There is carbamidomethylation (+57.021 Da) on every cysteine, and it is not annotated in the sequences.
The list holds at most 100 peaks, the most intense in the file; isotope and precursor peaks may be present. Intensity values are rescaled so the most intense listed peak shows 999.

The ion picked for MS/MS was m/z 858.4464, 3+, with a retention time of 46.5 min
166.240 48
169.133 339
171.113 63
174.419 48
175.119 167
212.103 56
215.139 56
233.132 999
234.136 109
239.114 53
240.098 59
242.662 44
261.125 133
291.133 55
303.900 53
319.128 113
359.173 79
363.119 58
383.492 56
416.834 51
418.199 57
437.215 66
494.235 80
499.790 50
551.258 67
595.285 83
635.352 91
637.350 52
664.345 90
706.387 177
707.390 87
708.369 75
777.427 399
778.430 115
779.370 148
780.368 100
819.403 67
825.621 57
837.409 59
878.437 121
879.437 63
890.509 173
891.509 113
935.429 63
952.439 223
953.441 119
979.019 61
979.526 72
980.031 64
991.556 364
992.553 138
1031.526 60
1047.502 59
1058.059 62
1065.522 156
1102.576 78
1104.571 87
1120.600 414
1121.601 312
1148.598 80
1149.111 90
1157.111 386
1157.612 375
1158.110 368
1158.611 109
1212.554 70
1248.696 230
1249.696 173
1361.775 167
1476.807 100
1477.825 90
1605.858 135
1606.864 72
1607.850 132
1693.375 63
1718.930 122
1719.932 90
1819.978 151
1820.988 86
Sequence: M[+15.9949]IPTASHTLEDIKETLAAFEAIR 0.99
Modified residues: oxidation on M1
Molecular formula: C113H185N29O37S
Calculated mass: 2572.3207 Da
Explained intensity: 67%
From protein: 8-amino-7-oxononanoate synthase (Fjoh_2419, A5FH75)
Location: 377-399
Protein's organism: Flavobacterium johnsoniae
Peak assignments: {"233.132": "a2+", "1120.600": "y10+", "777.427": "y7+", "1157.111": "y21++", "1157.612": "y21++ M+1", "1158.110": "y21++ M+2", "991.556": "y9+", "1121.601": "y10+ M+1", "1248.696": "y11+", "706.387": "y6+", "890.509": "y8+", "1249.696": "y11+ M+1", "175.119": "y1+", "1361.775": "y12+", "1819.978": "y16+", "992.553": "y9+ M+1", "1605.858": "y14+", "261.125": "b2+", "1718.930": "y15+", "778.430": "y7+ M+1", "891.509": "y8+ M+1", "1158.611": "y21++ M+3", "234.136": "a2+ M+1", "1476.807": "y13+", "635.352": "y5+", "1719.932": "y15+ M+1", "707.390": "y6+ M+1", "1820.988": "y16+ M+1", "595.285": "internal-PTASHT", "1148.598": "y21-NH3++", "494.235": "internal-PTASH", "1606.864": "y14+ M+1", "979.526": "y17++ M+1", "1212.554": "b11+", "980.031": "y17++ M+2", "1058.059": "y19++", "979.019": "y17++", "215.139": "internal-TL", "239.114": "internal-HT"}

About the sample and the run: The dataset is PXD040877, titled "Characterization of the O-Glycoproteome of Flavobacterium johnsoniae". Origin (species): Flavobacterium johnsoniae UW101. Recorded for this sample: strain: UW101; extract: SDS-PAGE gel bands, trypsin digest. The sample was digested using trypsin. Spectrometer: Orbitrap Fusion Lumos.